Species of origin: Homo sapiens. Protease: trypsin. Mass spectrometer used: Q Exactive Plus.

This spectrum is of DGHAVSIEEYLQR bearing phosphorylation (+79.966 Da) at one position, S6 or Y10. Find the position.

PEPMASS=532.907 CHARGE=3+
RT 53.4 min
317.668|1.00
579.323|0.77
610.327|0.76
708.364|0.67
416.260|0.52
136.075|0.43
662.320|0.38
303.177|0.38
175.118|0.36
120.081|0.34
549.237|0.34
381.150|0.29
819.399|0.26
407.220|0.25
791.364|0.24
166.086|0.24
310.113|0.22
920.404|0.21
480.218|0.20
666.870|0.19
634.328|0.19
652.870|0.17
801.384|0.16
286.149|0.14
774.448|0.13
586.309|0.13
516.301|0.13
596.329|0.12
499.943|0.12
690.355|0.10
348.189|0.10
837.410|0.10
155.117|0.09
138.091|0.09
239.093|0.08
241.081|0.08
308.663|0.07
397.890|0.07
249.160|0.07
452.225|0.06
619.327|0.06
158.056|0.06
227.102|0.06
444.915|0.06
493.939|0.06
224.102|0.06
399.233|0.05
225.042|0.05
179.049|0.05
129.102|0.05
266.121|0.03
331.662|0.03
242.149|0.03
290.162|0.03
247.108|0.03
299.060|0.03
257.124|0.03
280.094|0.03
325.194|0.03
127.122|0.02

What is seen for y4 at 579.323, y5 at 708.364 and y6 at 837.410 fits S6 and does not fit Y10. Site: S6. Peptide: DGHAVS(ph)IEEYLQR.

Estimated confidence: very strong, 99%
Identified fragments:
  579.32 y4
  708.36 y5
  416.26 y3
  136.08 Imm-Y
  662.32 b7-H3PO4
  303.18 y2
  175.12 y1
  549.24 b6-H3PO4
  381.15 b4
  819.40 y6-H2O
  791.36 b8-H3PO4
  310.11 b3
  920.40 b9-H3PO4
  480.22 b5
  286.15 y2-NH3
  690.36 y5-H2O
  837.41 y6
  452.23 a5
  399.23 y3-NH3
  331.66 b7-H3PO4++
  242.15 internal LQ
  290.16 y4++